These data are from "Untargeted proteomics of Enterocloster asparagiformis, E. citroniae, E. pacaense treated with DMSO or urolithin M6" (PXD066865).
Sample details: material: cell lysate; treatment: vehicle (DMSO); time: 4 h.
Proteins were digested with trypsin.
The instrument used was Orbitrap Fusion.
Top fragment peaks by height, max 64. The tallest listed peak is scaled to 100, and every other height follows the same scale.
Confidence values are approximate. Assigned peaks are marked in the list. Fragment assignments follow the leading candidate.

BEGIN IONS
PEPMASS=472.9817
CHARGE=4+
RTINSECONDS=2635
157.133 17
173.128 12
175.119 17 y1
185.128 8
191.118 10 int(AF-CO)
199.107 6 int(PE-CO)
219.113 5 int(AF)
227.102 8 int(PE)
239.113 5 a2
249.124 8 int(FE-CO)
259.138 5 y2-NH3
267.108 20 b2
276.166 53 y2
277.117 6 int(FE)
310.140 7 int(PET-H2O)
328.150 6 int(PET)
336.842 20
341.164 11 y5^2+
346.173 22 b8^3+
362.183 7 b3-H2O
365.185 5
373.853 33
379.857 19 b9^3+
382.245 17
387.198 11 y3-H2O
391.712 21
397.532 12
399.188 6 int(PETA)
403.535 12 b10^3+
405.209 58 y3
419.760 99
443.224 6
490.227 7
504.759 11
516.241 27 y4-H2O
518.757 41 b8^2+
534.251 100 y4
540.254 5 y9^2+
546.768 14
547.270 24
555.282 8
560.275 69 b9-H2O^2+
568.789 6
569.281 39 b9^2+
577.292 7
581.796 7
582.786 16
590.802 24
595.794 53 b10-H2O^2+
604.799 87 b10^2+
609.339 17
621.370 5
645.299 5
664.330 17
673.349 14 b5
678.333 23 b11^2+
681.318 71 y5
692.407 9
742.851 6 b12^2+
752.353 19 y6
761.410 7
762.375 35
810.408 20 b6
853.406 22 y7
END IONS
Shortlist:
- HELHRHPETAFEETR - 99%
Molecular formula: C81H121N27O26
Protein match: Amidohydrolase (CLOSTASPAR_05263, C0D7L6)
Taxon: [Clostridium] asparagiforme
Order not shown by the fragments: H1-E2, L3-R5, P7-E8